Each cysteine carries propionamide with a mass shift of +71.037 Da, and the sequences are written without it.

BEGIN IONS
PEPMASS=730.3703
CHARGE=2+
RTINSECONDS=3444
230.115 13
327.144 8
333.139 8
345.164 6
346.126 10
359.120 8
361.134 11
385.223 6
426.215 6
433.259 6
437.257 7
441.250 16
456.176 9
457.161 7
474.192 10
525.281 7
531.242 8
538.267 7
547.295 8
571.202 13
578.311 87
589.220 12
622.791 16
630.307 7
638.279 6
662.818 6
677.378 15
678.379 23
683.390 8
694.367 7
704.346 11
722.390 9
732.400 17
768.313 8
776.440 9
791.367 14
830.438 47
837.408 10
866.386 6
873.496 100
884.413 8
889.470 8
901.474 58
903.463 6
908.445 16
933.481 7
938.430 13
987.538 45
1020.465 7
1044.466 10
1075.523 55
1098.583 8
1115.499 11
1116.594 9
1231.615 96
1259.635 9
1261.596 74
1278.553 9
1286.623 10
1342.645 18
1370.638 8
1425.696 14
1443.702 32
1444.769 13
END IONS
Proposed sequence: VVWCAVGEQELR
Match confidence: probable
Formula: C64H102N18O19S; Calculated mass: 1458.7289 Da; Share of listed intensity explained: 24%; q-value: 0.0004; From protein: Lactotransferrin (LTF, P02788); Location: 364-375; Organism: Homo sapiens; Residues whose order the peaks leave open: V6-R12
Peak assignments:
830.438	y7
901.474	y8 +A
1075.523	y9 +C
538.267	y9++
1261.596	y10 +W
385.223	b3 +VVW
630.307	b5 +CA
622.791	y10-NH3++
531.242	internal VWCA

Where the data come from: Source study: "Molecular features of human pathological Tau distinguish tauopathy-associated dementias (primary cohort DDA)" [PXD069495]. Sample source (organism): Homo sapiens. The sample: material: cerebral cortex; clinical group: chronic traumatic encephalopathy; extract: sarkosyl-insoluble fraction. Proteolytic enzyme: trypsin. The mass spectrometer used for acquisition was timsTOF Pro.